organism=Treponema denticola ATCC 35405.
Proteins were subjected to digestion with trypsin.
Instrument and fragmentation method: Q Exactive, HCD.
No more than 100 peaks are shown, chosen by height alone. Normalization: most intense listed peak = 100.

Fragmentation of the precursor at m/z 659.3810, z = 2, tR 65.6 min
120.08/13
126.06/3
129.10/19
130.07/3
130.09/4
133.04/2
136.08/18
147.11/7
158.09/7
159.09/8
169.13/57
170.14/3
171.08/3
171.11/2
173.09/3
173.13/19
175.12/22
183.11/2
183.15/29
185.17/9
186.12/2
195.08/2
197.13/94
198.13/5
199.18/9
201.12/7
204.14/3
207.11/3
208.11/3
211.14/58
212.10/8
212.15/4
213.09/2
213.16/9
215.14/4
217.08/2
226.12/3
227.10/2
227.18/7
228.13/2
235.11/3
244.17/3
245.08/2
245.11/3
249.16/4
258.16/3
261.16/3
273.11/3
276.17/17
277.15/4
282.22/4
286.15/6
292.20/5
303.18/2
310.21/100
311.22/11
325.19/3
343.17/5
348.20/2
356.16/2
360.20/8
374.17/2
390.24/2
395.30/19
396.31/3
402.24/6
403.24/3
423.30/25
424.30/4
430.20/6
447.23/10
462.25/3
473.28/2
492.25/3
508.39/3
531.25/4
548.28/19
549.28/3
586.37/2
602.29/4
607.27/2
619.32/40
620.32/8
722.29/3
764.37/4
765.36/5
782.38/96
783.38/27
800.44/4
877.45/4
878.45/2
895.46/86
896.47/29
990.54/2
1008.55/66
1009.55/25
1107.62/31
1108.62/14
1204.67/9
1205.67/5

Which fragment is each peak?
175.12 y1 +R, 303.18 y3 +GA, 360.20 y4 +G, 447.23 y5 +S, 548.28 y6 +T, 619.32 y7 +A, 782.38 y8 +Y, 895.46 y9 +I, 1008.55 y10 +I, 1107.62 y11 +V, 1204.67 y12 +P, 211.14 b2 +IP, 310.21 b3 +V, 423.30 b4 +I, 158.09 y1-17, 286.15 y3-17, 343.17 y4-17, 430.20 y5-17, 531.25 y6-17, 602.29 y7-17, 764.37 y8-18, 765.36 y8-17, 877.45 y9-18, 990.54 y10-18, 292.20 b3-18, 183.15 a2, 282.22 a3, 395.30 a4, 169.13 int(PV-28), 173.09 int(AT), 185.17 int(VI-28), 197.13 int(PV), 199.18 int(II-28), 207.11 int(YA-28), 213.16 int(VI), 227.18 int(II), 235.11 int(YA), 390.24 int(IIY), 136.08 Y immonium, 170.14 int(PV-28) isotope, 198.13 int(PV) isotope, 212.15 b2 isotope, 311.22 b3 isotope, 396.31 a4 isotope, 424.30 b4 isotope, 549.28 y6 isotope, 620.32 y7 isotope, 783.38 y8 isotope, 896.47 y9 isotope, 1009.55 y10 isotope, 1108.62 y11 isotope, 1205.67 y12 isotope

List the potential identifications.
IPVIIYATSGGAR
Probability correct: 99%